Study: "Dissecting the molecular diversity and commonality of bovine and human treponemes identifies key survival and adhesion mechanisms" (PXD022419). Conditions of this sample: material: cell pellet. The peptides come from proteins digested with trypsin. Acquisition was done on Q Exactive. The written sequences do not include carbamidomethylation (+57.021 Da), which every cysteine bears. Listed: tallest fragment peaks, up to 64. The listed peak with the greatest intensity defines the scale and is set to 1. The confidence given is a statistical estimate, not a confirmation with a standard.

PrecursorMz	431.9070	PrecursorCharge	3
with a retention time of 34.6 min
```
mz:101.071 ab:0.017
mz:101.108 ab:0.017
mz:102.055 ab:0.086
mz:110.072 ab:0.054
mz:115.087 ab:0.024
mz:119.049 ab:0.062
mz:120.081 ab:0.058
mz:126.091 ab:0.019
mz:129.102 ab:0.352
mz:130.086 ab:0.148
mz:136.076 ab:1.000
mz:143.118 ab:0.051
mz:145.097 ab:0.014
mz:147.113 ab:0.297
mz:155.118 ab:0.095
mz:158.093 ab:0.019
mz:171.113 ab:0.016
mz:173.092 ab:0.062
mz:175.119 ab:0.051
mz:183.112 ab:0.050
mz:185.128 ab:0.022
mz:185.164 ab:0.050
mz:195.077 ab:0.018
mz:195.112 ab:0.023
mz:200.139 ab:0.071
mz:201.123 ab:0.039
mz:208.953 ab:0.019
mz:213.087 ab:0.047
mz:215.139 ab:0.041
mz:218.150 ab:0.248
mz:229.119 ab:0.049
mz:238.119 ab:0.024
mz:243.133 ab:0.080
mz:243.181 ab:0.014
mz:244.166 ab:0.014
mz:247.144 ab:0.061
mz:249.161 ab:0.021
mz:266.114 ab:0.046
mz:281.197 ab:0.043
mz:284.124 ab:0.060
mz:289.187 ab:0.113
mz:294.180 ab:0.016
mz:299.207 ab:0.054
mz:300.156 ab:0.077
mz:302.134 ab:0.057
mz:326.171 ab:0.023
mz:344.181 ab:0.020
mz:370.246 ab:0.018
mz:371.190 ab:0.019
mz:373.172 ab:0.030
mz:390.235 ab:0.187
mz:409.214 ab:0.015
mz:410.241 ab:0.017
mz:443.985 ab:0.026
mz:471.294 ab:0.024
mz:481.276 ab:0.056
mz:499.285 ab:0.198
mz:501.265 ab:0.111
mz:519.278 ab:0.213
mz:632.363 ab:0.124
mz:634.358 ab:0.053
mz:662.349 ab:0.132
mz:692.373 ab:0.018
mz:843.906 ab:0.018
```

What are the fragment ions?
y1 +K (147.11), y2 +A (218.15), y3 +A (289.19), y3^2+ (145.10), y4 +T (390.24), y5 +E (519.28), y6 +I (632.36), b2 +KA (200.14), b3 +V (299.21), b5 +EA (499.29), b6 +Y (662.35), y1-H2O (129.10), y1-NH3 (130.09), y2-NH3 (201.12), y5-H2O (501.27), b2-NH3 (183.11), b3-H2O (281.20), b4-H2O (410.24), b5-H2O (481.28), a1 (101.11), a5 (471.29), a6 (634.36), int AV-CO (143.12), int AV (171.11), int TA (173.09), int IE-CO (215.14), int VE (229.12), int IE (243.13), int ETA-H2O (284.12), int AVE (300.16), int ETA (302.13), int IET-H2O (326.17), int IET (344.18), int AVEA (371.19), int ETAA (373.17), imm E (102.06), imm Y (136.08)

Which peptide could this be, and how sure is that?
KAVEAYIETAAK
Certainty: confident

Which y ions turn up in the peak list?
y1, y2, y3, y4, y5 and y6.

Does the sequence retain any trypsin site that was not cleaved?
1; cleavage was missed after K1.